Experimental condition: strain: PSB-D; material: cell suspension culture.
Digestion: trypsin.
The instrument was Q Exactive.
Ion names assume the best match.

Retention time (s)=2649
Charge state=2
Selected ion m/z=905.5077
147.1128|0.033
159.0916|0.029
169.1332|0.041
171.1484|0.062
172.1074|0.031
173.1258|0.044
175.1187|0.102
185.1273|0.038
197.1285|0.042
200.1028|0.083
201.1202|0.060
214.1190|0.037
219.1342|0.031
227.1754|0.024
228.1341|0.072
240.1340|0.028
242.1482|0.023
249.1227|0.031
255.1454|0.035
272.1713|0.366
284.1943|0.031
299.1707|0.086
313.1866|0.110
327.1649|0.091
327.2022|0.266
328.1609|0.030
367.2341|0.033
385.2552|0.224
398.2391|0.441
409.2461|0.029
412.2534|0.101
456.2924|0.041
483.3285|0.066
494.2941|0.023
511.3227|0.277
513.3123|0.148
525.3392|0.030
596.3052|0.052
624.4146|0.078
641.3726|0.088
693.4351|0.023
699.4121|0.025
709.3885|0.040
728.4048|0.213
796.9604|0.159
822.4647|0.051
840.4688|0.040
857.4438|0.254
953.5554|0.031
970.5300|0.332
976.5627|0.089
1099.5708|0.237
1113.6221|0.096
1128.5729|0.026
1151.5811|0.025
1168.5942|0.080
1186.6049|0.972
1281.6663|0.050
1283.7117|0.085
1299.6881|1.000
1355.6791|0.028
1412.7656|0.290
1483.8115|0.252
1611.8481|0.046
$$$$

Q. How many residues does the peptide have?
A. Its length is 17 residues.

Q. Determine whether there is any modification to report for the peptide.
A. No, nothing to report.

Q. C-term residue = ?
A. Arginine, R.

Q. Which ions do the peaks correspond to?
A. 175.1187 -> y1 +R; 272.1713 -> y2 +P; 385.2552 -> y3 +L; 456.2924 -> y4 +A; 513.3123 -> y5 +G; 641.3726 -> y6 +Q; 728.4048 -> y7 +S; 857.4438 -> y8 +E; 970.5300 -> y9 +L; 1099.5708 -> y10 +E; 1186.6049 -> y11 +S; 1299.6881 -> y12 +I; 1412.7656 -> y13 +I; 1483.8115 -> y14 +A; 327.2022 -> b3 +VVQ; 398.2391 -> b4 +A; 511.3227 -> b5 +I; 255.1454 -> y2-NH3; 1168.5942 -> y11-H2O; 1281.6663 -> y12-H2O; 494.2941 -> b5-NH3; 693.4351 -> b7-H2O; 822.4647 -> b8-H2O; 171.1484 -> a2; 483.3285 -> a5; 172.1074 -> int(QA-CO); 185.1273 -> int(AI); 200.1028 -> int(QA); 227.1754 -> int(II); 228.1341 -> int(VQ); 242.1482 -> int(GAL); 299.1707 -> int(VQA); 313.1866 -> int(QAI); 412.2534 -> int(VQAI)

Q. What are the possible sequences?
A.
1. VVQAIISELESQGALPR - 0.99

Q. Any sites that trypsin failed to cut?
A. Count: 0.